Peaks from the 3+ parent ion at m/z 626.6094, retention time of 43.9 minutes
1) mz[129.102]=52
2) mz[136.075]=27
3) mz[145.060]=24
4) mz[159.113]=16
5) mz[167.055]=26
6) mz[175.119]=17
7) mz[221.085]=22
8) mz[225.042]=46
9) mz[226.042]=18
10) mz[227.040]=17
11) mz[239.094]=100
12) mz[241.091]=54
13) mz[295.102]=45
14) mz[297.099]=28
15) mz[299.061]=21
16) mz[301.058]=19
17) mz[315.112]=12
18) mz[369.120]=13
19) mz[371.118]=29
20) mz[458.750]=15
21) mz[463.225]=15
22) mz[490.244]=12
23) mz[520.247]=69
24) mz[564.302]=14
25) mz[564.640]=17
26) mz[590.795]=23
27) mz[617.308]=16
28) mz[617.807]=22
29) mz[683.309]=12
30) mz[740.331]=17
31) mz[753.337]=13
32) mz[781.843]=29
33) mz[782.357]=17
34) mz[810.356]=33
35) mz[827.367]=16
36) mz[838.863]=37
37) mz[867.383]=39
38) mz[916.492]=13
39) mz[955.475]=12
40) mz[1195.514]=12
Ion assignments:
175.119	y1
463.225	y5
520.247	y6
683.309	y7
740.331	y8
827.367	y9
753.337	y16^2+
781.843	y17^2+
810.356	y18^2+
838.863	y19^2+
867.383	y20^2+
145.060	b2
1195.514	b15
241.091	b4-H2O
136.075	immonium Y
Interpretation: SGGGGGGGRFSSSSGYGGGSSR
Confidence: firm
Not ruled out: none in contention
Mods: none | Elemental formula: C73H112N28O31 | Calculated mass: 1876.8048 Da | Precursor mass error: +0.8 ppm | Share of listed intensity explained: 40% | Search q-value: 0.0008 | Precursor neutral mass: 1876.806 Da

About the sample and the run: The study's record names Homo sapiens and Mus musculus. Enzyme: trypsin. Data were collected on Q Exactive.